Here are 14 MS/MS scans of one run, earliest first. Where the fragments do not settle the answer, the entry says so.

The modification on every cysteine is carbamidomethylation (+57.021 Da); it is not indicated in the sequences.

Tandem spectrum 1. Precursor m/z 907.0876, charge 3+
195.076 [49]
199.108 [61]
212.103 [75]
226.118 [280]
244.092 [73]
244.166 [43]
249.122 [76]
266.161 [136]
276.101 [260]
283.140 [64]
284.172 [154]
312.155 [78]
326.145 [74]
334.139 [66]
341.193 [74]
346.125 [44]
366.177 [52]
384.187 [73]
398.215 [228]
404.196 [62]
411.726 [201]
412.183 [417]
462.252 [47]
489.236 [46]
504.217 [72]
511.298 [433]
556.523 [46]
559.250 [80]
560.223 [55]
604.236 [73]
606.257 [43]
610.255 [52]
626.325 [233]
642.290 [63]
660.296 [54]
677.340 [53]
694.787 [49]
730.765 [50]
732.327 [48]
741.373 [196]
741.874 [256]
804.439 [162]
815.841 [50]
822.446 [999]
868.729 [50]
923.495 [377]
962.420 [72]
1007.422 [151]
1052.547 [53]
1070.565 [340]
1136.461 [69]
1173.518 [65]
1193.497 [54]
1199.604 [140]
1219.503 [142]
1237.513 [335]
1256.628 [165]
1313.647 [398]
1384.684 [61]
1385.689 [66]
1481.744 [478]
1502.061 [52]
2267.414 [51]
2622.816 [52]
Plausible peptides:
  M[Oxidation]QKPNNYDETPAGGEFTPVDLGGHK with an M+1 precursor [99%]
Peak annotations: 822.446 = y8, 1481.744 = y15, 511.298 = y5, 412.183 = int. PAGGE, 1313.647 = y13, 923.495 = y9, 1070.565 = y10, 1237.513 = b10, 226.118 = int. PAG, 276.101 = b2, 741.874 = y15++ isotope, 626.325 = y6, 398.215 = y4, 411.726 = y8++, 741.373 = y15++, 1256.628 = y12, 804.439 = y8-H2O, 284.172 = y2, 1007.422 = b8, 1219.503 = b10-H2O, 1199.604 = y11, 266.161 = y2-H2O, 559.250 = int. PAGGEF, 312.155 = int. PVD, 249.122 = int. FT, 212.103 = b2-CH4SO, 326.145 = int. PNN, 341.193 = y3, 604.236 = int. PNNYD, 244.092 = int. GGE, 504.217 = b8++, 1136.461 = b9, 1385.689 = y14 isotope, 334.139 = int. GEF, 1173.518 = b10-CH4SO, 283.140 = int. PAGG, 404.196 = b3, 1384.684 = y14, 199.108 = int. TP, 560.223 = b9-NH3++, 1052.547 = y10-H2O, 610.255 = b10-H2O++, 815.841 = b15-H2O++, 694.787 = b12-NH3++, 462.252 = y9++, 346.125 = int. DET

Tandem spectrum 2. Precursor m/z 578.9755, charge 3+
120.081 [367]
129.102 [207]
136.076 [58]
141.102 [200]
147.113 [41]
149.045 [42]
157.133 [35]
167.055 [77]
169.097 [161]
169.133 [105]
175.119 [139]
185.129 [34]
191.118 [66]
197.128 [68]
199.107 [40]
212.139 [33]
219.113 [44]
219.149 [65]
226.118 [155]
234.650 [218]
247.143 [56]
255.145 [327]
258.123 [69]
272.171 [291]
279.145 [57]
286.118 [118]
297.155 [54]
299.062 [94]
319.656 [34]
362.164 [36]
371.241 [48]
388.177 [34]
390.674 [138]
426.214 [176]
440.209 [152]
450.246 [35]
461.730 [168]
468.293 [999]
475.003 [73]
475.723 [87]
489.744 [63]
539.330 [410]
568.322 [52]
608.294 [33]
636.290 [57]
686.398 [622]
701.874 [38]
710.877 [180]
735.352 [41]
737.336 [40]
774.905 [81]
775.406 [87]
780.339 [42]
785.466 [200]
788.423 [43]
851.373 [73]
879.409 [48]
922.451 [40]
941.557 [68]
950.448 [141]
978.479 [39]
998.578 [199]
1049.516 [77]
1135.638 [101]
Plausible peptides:
  APQW[Oxidation]THGGVVFAPVPR [75%]
Peak annotations: 468.293 = y4, 686.398 = y6, 539.330 = y5, 120.081 = imm(F), 255.145 = y2-NH3, 272.171 = y2, 234.650 = y4++, 785.466 = y7, 141.102 = a2, 998.578 = y10, 710.877 = y13-H2O++, 169.097 = b2, 226.118 = int. PQ, 950.448 = b9, 175.119 = y1, 169.133 = int. PV-CO, 1135.638 = y11, 475.723 = b9++, 775.406 = y14-NH3++, 774.905 = y14-H2O++, 1049.516 = b10, 851.373 = b8, 941.557 = y9, 197.128 = int. PV, 191.118 = int. FA-CO, 219.149 = int. VF-CO, 279.145 = b3-H2O, 247.143 = int. VF, 297.155 = b3, 568.322 = y11++, 371.241 = y3, 219.113 = int. FA, 922.451 = a9, 737.336 = b6

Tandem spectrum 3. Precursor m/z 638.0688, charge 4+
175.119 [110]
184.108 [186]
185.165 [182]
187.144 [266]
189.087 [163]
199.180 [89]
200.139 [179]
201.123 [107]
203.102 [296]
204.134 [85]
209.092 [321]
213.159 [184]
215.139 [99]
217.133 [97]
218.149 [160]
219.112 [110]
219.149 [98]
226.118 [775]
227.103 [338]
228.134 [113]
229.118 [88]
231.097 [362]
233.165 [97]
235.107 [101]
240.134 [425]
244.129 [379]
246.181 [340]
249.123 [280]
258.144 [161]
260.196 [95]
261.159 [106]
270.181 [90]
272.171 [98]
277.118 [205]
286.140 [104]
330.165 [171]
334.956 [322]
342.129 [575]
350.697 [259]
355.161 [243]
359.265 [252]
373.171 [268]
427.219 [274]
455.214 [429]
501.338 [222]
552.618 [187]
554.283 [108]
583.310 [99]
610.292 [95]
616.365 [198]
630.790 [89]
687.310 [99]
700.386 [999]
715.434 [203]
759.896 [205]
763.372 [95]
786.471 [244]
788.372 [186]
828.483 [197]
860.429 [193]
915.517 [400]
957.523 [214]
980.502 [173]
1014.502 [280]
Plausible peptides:
  DKEFLMEHGATNFAEKPEDIVK with an M+1 precursor [90%]
Peak annotations: 700.386 = y6, 226.118 = b2-H2O, 342.129 = int. PED, 455.214 = int. PEDI, 244.129 = b2, 246.181 = y2, 227.103 = b2-NH3, 373.171 = b3, 350.697 = y6++, 359.265 = y3, 355.161 = b3-H2O, 957.523 = y8, 759.896 = y14++, 828.483 = y7, 552.618 = y15+++, 554.283 = int. PEDIV, 687.310 = b12++

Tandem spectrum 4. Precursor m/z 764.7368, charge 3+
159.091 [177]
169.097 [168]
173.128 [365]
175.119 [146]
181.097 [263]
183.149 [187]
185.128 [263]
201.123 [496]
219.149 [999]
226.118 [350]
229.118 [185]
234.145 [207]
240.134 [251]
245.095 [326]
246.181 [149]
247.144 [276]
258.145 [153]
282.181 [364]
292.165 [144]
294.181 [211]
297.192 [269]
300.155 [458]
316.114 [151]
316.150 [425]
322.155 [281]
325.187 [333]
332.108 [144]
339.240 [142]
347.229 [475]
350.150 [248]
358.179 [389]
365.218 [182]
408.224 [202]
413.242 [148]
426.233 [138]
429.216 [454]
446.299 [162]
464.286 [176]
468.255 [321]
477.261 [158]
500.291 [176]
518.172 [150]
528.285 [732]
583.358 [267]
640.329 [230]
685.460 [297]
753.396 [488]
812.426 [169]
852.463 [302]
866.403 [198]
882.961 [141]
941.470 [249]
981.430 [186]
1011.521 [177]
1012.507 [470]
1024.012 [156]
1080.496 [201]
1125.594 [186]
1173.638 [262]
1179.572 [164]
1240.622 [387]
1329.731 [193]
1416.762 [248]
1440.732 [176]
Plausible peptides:
  M[Oxidation]PIAVPAGVTVDIAENN[Deamidated]HVTVK [60%]
  M[Oxidation]PIAVPAGVTVDIAEN[Deamidated]NHVTVK [40%]
The fragments leave the site open.
Peak annotations for the leading candidate: 528.285 = b5, 753.396 = b8, 347.229 = y3, 1012.507 = y9, 300.155 = int. DIA, 429.216 = b4, 316.150 = int. TVD, 358.179 = b3, 1240.622 = y11, 282.181 = int. PIA, 226.118 = int. PAG, 325.187 = int. VPAG, 245.095 = b2, 852.463 = b9, 583.358 = y5, 181.097 = b2-CH4SO, 240.134 = int. GVT-H2O, 941.470 = y8, 294.181 = b3-CH4SO, 1125.594 = y10, 365.218 = b4-CH4SO, 500.291 = a5, 464.286 = b5-CH4SO, 1440.732 = y13, 812.426 = y7, 446.299 = y4, 1024.012 = b20++, 258.145 = int. GVT, 246.181 = y2, 882.961 = y17++, 426.233 = int. PAGVT

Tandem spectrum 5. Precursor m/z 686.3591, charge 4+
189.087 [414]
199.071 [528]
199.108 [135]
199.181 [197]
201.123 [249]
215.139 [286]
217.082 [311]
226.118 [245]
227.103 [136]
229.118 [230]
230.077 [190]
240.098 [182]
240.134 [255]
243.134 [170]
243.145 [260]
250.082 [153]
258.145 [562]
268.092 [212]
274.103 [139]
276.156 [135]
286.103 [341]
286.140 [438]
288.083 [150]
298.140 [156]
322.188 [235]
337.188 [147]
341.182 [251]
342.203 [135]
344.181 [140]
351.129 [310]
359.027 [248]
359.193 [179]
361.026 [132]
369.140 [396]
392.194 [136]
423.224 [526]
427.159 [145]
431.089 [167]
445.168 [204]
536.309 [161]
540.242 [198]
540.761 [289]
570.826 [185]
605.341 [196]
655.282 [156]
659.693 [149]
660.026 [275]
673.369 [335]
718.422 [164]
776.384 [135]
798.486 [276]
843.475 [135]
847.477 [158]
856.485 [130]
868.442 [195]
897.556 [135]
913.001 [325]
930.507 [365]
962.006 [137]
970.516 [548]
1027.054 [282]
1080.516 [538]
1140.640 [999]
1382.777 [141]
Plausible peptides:
  ESSTN[Deamidated]GIIDNNTINKPLSGIHIFEK [50%]
  ESSTNGIIDNNTINKPLSGIHIFEK with an M+1 precursor [40%]
The extra dalton could be deamidation or an isotope peak.
Peak annotations for the leading candidate: 1140.640 = y10, 258.145 = y2-H2O, 970.516 = y17++, 199.071 = b2-H2O, 423.224 = y3, 286.140 = int. N[Deamidated]GI, 189.087 = a2, 930.507 = y8, 286.103 = b3-H2O, 673.369 = y5, 913.001 = y16++, 217.082 = b2, 215.139 = int. TI, 1027.054 = y18++, 243.145 = int. NK, 201.123 = int. LS, 229.118 = int. ID, 445.168 = int. DNNT, 605.341 = int. PLSGIH, 230.077 = int. DN, 570.826 = y10++, 536.309 = y4, 847.477 = y15-NH3++, 337.188 = y5++, 1382.777 = y12, 274.103 = int. TN[Deamidated]G, 962.006 = y17-NH3++, 276.156 = y2, 342.203 = int. IID, 843.475 = y7

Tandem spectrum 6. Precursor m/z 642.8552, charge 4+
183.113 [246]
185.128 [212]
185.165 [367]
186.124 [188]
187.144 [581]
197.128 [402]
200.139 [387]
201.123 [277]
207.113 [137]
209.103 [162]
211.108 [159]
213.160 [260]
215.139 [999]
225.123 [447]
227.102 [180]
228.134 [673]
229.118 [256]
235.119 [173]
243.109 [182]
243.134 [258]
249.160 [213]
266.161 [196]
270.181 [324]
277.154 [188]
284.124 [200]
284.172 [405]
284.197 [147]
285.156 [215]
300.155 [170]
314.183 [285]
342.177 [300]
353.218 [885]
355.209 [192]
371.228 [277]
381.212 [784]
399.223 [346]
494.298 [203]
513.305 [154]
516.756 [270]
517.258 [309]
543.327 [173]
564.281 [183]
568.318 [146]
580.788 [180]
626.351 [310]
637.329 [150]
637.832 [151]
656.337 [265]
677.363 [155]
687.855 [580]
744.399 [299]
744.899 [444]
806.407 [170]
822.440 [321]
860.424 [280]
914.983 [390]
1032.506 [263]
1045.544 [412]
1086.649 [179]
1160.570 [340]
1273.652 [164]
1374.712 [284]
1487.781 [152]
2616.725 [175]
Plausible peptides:
  ELGVINIGGAGVITIDGKEYNVAHK with an M+1 precursor [99%]
Peak annotations: 215.139 = a2, 381.212 = b4-H2O, 228.134 = int. IN, 687.855 = y12++, 225.123 = b2-H2O, 744.899 = y13++ isotope, 1045.544 = y9, 284.172 = y2, 914.983 = y18++, 200.139 = int. IN-CO, 185.165 = int. VI-CO, 399.223 = b4, 1160.570 = y10, 270.181 = int. LGV, 822.440 = y15++, 626.351 = b6, 342.177 = int. NIGG, 744.399 = y13++, 1374.712 = y12, 860.424 = y7, 371.228 = a4, 201.123 = int. ID-CO, 213.160 = int. VI, 243.134 = b2, 229.118 = int. ID, 285.156 = int. NIG, 494.298 = b5-H2O, 266.161 = y2-H2O, 355.209 = y3, 186.124 = int. GK, 243.109 = int. GGAG, 580.788 = y10++, 300.155 = b3, 1273.652 = y11, 209.103 = int. AH, 1487.781 = y13, 637.832 = y11++ isotope, 637.329 = y11++, 568.318 = y5

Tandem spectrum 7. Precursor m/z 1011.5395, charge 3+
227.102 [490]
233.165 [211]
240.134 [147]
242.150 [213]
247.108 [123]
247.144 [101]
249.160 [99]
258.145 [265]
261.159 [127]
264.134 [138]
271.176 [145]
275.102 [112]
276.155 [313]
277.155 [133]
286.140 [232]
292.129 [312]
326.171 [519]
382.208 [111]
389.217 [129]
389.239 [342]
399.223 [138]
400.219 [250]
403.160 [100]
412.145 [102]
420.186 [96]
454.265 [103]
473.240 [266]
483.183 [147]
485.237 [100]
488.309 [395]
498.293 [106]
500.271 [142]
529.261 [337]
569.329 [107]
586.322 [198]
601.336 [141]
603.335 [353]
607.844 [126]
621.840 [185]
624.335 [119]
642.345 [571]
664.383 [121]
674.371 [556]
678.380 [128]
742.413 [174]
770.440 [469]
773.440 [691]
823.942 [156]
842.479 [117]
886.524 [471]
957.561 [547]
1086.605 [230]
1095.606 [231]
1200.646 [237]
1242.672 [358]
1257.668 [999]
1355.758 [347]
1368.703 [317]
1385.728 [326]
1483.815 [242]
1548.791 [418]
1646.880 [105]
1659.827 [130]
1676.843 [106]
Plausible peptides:
  AAKEELKPEVFIQYQGNEAIVADVIEK with an M+1 precursor [99%]
Peak annotations: 1257.668 = y12, 773.440 = y7, 642.345 = b6, 674.371 = y6, 957.561 = y9, 326.171 = int. PEV, 227.102 = int. PE, 886.524 = y8, 770.440 = b7, 1548.791 = y14, 488.309 = y4, 1242.672 = b11, 603.335 = y5, 1355.758 = b12, 389.239 = y3, 529.261 = b5, 1385.728 = y13, 1368.703 = y13-NH3, 276.155 = y2, 292.129 = int. QY, 473.240 = int. PEVF, 258.145 = y2-H2O, 400.219 = b4, 1483.815 = b13, 1200.646 = y11, 286.140 = int. VAD, 1095.606 = b10, 1086.605 = y10, 242.150 = int. IQ, 233.165 = int. FI-CO, 586.322 = int. PEVFI, 621.840 = b11++, 742.413 = b13++, 823.942 = b14++, 271.176 = b3, 500.271 = int. KEEL, 399.223 = int. IVAD, 264.134 = int. QY-CO, 1659.827 = y15-NH3, 389.217 = int. FIQ, 678.380 = b12++, 261.159 = int. FI, 624.335 = b6-H2O, 382.208 = b4-H2O, 1676.843 = y15, 1646.880 = b14, 454.265 = int. KPEV, 247.144 = int. VF, 420.186 = int. QYQ

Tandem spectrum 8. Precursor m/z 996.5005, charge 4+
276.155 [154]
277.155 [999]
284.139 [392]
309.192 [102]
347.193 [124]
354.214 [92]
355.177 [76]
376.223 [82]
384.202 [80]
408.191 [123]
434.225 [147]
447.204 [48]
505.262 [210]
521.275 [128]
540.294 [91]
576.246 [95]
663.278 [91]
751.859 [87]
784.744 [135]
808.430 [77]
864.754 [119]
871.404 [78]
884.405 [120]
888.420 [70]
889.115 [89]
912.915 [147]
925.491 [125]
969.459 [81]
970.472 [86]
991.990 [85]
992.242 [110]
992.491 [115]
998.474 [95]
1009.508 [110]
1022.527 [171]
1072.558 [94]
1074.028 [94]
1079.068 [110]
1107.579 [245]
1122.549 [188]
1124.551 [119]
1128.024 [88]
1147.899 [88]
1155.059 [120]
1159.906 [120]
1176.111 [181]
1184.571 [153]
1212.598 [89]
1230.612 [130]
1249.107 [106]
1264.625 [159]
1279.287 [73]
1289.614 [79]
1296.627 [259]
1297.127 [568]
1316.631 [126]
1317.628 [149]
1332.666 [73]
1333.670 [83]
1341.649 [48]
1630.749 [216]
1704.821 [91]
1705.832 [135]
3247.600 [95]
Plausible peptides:
  KGPAWANSLFEDNAEHGLGMQIGQEVLRDQAIASAEK with an M+2 precursor [90%]
Peak annotations: 1107.579 = y21++, 1630.749 = b15, 505.262 = y5, 1176.111 = y22++, 1022.527 = y19++, 276.155 = y2, 1184.571 = b11-NH3, 1317.628 = b12 isotope, 912.915 = b17++, 434.225 = y4, 1316.631 = b12, 925.491 = b9, 347.193 = y3, 884.405 = b16++, 1079.068 = y20++, 1072.558 = b10, 354.214 = b4, 540.294 = b5, 889.115 = y25+++, 1147.899 = y32+++, 970.472 = y27+++, 969.459 = b18++, 355.177 = int. PAW

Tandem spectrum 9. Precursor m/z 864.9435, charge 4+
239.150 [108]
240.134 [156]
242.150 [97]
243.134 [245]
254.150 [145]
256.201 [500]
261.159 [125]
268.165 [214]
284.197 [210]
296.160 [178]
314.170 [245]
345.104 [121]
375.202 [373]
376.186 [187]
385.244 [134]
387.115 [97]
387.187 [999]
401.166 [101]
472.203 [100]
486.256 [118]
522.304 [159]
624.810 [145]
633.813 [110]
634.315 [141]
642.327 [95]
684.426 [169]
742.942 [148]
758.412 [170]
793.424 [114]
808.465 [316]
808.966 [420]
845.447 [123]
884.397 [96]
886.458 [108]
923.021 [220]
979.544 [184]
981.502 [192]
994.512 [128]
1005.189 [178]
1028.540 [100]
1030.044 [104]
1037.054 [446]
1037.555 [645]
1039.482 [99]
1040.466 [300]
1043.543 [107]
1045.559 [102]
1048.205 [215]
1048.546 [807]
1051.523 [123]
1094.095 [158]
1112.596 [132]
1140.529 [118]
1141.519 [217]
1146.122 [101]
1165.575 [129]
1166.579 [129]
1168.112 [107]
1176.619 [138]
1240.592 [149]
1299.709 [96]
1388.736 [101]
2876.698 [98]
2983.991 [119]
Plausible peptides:
  EAIEAGASDFIQKPINADQIEHIITSRFEGR with an M+1 precursor [80%]
Peak annotations: 1048.546 = y18++, 314.170 = b3, 1048.205 = y28+++, 981.502 = y26+++, 1005.189 = y27+++, 296.160 = b3-H2O, 1176.619 = y20++, 1112.596 = y19++, 793.424 = y13++, 886.458 = y15++, 1168.112 = y20-NH3++

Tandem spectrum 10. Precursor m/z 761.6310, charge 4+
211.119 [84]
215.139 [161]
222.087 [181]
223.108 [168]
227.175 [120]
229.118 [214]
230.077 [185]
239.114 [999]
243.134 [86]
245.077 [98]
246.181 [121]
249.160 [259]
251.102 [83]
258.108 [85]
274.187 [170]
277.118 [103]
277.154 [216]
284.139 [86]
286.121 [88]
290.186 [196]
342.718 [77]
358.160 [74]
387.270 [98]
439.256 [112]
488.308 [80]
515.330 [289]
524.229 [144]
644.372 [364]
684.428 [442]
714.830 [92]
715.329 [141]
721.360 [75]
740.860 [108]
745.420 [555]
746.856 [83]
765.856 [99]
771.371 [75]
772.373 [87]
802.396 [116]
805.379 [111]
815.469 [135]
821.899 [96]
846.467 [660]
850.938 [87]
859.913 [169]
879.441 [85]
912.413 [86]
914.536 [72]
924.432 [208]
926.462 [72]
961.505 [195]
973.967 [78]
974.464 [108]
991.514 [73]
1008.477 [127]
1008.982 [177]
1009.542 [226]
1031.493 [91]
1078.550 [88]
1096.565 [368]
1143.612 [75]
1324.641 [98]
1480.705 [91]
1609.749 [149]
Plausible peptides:
  THPGMPELNDREILDEVSYTTEQIVR with an M+1 precursor [99%]
Peak annotations: 239.114 = b2, 846.467 = y7, 745.420 = y6, 1096.565 = y9, 644.372 = y5, 515.330 = y4, 229.118 = int. LD, 924.432 = b16++, 230.077 = int. ND, 1008.982 = b18-H2O++ isotope, 274.187 = y2, 859.913 = b15++, 223.108 = int. SY-CO, 215.139 = int. EL-CO, 524.229 = b5, 1008.477 = b18-H2O++, 227.175 = int. IL, 802.396 = b14++, 974.464 = b17++ isotope, 245.077 = int. DE, 387.270 = y3, 1078.550 = y9-H2O, 286.121 = int. PGM, 243.134 = int. EL, 258.108 = int. EQ, 211.119 = a2, 251.102 = int. SY, 973.967 = b17++, 358.160 = int. LDE, 991.514 = y8-H2O

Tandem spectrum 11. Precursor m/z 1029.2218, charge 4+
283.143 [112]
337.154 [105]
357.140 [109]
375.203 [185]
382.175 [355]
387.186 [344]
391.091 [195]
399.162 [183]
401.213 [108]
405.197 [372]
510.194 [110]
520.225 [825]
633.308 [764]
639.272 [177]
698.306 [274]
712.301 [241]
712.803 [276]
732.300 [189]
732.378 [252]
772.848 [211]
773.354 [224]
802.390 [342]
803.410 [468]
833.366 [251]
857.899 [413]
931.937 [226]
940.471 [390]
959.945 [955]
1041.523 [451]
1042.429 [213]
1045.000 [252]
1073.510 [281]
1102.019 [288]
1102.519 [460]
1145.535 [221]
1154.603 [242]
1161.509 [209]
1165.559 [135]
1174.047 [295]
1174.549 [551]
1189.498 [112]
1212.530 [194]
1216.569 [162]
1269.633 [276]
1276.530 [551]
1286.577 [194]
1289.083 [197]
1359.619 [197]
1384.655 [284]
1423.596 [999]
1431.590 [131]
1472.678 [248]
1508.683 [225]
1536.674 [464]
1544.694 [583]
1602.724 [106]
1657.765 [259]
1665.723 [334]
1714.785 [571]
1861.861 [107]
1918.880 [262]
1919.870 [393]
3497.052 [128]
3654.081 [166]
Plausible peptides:
  YAFYTRPM[Oxidation]DDFIETGSGGGIGFGLCDDITHAVIDEEK with an M+1 precursor [99%]
Peak annotations: 1423.596 = b11, 959.945 = y17++, 520.225 = y4, 633.308 = y5, 1544.694 = y13, 1714.785 = y15, 1174.549 = y23++ isotope, 1276.530 = b10, 803.410 = y7, 1536.674 = b12, 1102.519 = y21++ isotope, 1041.523 = y9, 857.899 = y15++, 1919.870 = y17 isotope, 940.471 = y8, 405.197 = y3, 382.175 = b3, 387.186 = y3-H2O, 802.390 = b6, 1665.723 = b13, 1174.047 = y23++, 1102.019 = y21++, 1384.655 = y12, 1073.510 = y20++, 712.803 = b11++ isotope, 1269.633 = y11, 1918.880 = y17, 1657.765 = y14, 732.378 = y6, 1045.000 = y19++, 833.366 = b13++, 1472.678 = b12-CH4SO, 1154.603 = y10, 712.301 = b11++, 1508.683 = a12, 773.354 = y13++ isotope, 1145.535 = y22++, 772.848 = y13++, 1161.509 = b9, 1289.083 = y25++, 391.091 = int. CDD, 1212.530 = b10-CH4SO, 375.203 = int. GIGF, 1861.861 = y16

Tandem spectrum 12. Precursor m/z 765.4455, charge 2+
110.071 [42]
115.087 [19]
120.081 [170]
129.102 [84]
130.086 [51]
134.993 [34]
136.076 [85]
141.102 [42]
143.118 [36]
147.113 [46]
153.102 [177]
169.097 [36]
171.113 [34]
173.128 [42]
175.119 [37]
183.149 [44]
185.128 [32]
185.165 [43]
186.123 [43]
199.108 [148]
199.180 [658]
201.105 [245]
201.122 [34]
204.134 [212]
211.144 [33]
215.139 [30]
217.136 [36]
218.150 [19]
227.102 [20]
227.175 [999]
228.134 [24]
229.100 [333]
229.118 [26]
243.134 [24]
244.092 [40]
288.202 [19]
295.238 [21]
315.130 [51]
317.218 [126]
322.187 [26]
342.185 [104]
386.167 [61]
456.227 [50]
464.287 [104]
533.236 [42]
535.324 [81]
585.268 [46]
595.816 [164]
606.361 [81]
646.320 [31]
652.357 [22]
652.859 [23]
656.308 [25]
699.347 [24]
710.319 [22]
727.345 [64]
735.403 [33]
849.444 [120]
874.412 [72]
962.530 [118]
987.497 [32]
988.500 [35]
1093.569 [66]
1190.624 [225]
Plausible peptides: unknown

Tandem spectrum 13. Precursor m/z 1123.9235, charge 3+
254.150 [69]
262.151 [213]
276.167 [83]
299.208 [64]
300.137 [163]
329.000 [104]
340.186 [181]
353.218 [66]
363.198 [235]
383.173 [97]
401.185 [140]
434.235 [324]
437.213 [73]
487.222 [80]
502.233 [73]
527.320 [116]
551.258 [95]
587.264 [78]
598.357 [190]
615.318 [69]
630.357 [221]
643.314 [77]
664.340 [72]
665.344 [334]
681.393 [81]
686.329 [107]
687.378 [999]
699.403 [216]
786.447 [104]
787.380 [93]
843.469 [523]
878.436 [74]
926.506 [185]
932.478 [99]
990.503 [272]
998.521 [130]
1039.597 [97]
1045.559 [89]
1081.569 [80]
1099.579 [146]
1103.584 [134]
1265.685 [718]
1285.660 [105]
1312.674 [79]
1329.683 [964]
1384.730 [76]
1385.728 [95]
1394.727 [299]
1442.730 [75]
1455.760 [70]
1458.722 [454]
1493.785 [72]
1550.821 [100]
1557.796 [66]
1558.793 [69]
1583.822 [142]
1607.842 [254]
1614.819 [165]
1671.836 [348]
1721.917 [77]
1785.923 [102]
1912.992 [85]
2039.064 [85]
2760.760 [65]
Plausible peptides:
  AKELGVTPMATWVAGALGGVEPEIM[Oxidation]GVGPVASTR with an M+2 precursor [99%]
Peak annotations: 687.378 = y7, 1329.683 = y13, 1265.685 = y13-CH4SO, 843.469 = y9, 1458.722 = y14, 1671.836 = y17, 665.344 = y13++, 434.235 = y4, 1394.727 = y14-CH4SO, 990.503 = y10, 1607.842 = y17-CH4SO, 363.198 = y3, 630.357 = y6, 699.403 = b7, 598.357 = b6, 926.506 = y10-CH4SO, 340.186 = int. PEI, 1614.819 = y16, 300.137 = int. PMA, 1099.579 = b11, 1583.822 = b16, 401.185 = int. TPMA, 1103.584 = y11, 686.329 = int. PMATWV, 1285.660 = b12, 786.447 = y8, 1550.821 = y16-CH4SO, 1385.728 = b13 isotope, 2039.064 = b21, 1912.992 = y20, 276.167 = y2, 681.393 = b7-H2O, 1081.569 = b11-H2O, 487.222 = int. PEIM[Oxidation], 587.264 = int. PMATW, 643.314 = int. PEIM[Oxidation]GV, 1384.730 = b13, 1455.760 = b14, 1558.793 = y15 isotope, 254.150 = int. VGP, 1557.796 = y15, 353.218 = int. VGPV

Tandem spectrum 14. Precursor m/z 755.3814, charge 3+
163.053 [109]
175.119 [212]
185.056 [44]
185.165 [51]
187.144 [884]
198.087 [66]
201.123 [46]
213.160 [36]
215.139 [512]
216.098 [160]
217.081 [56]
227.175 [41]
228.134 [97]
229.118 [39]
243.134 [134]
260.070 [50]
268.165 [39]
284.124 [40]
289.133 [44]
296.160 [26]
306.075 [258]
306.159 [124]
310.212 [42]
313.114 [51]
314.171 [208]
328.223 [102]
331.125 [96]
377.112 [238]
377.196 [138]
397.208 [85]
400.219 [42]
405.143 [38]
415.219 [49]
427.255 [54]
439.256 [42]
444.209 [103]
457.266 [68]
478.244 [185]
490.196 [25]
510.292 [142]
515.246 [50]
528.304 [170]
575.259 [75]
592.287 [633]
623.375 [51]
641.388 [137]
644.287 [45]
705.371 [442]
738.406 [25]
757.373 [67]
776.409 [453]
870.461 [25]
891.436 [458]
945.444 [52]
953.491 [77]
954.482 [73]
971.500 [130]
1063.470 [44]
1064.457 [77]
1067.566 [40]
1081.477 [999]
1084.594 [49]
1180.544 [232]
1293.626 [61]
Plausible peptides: no confident match

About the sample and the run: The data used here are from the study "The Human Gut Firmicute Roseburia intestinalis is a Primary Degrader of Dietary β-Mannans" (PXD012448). The biological material was derived from Roseburia intestinalis L1-82. Experimental condition: strain: L1-82; genome: PRJNA30005; medium: YCFA with 0.5% acetylated galactoglucomannan; time: mid-exponential phase. Peptides were produced with trypsin as the protease. The instrument was Q Exactive, and the fragmentation method was HCD.